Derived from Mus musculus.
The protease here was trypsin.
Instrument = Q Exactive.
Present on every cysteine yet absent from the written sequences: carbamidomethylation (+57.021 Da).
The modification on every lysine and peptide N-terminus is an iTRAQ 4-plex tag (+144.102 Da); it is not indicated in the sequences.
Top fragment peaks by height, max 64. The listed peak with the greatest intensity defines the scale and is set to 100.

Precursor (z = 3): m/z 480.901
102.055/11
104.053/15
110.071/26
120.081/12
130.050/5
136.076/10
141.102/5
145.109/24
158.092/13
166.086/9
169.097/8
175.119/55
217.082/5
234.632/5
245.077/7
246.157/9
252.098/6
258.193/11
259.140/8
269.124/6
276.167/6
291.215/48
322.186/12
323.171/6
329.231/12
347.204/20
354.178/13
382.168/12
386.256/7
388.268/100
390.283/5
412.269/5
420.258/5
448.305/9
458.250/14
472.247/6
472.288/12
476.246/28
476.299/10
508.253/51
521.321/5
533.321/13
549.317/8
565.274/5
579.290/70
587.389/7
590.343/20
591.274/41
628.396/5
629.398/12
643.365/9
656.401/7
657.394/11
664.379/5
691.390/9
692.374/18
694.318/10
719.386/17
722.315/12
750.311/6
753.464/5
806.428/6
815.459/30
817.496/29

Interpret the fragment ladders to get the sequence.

The precursor sits at m/z 480.901 with charge 3+, so the neutral mass is 1439.681 Da.

Stepping through the y ions from the C-terminus, beginning from water plus a proton (19.018):
y1 175.119: +156.101 = R
y2 276.167: +101.048 = T
y3 347.204: +71.037 = A
y4 476.246: +129.042 = E
y5 591.274: +115.028 = D
y6 722.315: +131.041 = M
Last y ion to whole peptide (MH+): 718.37 = an unresolved gap

Reading from the N-terminal end, the b series starts at a proton (1.007):
b1 258.193: +257.186 = L/I with the terminal +144.10
b2 329.231: +71.038 = A
b3 476.299: +147.068 = F
b4 533.321: +57.022 = G
b5 590.343: +57.022 = G
b6 719.386: +129.043 = E

With a calculated mass of 1439.684 Da, IAFGGEMDEATR is the matched peptide. These steps cannot tell L from I.

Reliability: 0.99
What each peak is:
  102.055 imm E
  104.053 imm M
  120.081 imm F
  145.109 cleaved tag
  158.092 y1-NH3
  175.119 y1
  258.193 b1
  259.140 y2-NH3
  276.167 y2
  329.231 b2
  347.204 y3
  448.305 a3
  476.246 y4
  476.299 b3
  533.321 b4
  590.343 b5
  591.274 y5
  691.390 a6
  719.386 b6
  722.315 y6